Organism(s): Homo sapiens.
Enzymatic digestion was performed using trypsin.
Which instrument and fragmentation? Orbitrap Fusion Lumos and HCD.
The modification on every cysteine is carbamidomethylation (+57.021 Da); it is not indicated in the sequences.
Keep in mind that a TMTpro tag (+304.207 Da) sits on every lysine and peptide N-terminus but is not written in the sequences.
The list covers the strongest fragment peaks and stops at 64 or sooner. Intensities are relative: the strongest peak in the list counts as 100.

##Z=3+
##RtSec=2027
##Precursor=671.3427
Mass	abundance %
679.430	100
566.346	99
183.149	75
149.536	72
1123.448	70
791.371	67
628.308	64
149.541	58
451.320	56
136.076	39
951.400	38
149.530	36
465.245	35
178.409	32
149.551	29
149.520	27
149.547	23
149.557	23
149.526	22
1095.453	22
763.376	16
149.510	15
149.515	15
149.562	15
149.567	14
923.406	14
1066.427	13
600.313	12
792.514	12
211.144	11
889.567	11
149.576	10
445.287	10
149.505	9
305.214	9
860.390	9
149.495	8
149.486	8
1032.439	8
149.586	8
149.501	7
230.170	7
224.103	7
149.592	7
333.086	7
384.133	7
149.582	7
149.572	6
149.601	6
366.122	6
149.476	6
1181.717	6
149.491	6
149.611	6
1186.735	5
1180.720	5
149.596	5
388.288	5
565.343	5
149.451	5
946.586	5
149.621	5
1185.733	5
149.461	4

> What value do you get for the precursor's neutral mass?
The m/z less the proton mass (1.00728), all multiplied by 3, is 2011.006 Da.

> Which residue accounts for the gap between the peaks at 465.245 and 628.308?
Gap: 163.063 | Match: tyrosine (Y) | Residue mass: 163.063

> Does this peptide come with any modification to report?
Yes, modified as follows: deamidation on N5.

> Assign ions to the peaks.
ion	m/z
y1 +K	451.320
y2 +D	566.346
y3 +L	679.430
y4 +I	792.514
y5 +P	889.567
y5^2+	445.287
y6 +G	946.586
b1 +C	465.245
b2 +Y	628.308
b3 +Y	791.371
b4 +C	951.400
b5 +N[Deamidated]	1066.427
b6 +G	1123.448
a2	600.313
a3	763.376
a4	923.406
a6	1095.453
PI-CO internal	183.149
PI internal	211.144
CN[Deamidated]G internal	333.086
imm Y	136.076
cleaved tag	305.214

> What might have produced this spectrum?
CYYCN[Deamidated]GPILDK [firm]

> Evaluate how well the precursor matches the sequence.
The calculated value is m/z 671.3419, and the resulting error is +1.1 ppm.

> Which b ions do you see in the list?
b1, b2, b3, b4, b5 and b6.

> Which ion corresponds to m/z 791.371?
The peak at m/z 791.371 belongs to b3, i.e. the first 3 residues (CYY), charge 1+.

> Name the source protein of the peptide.
Paxillin (PXN, P49023), residues 417 to 427.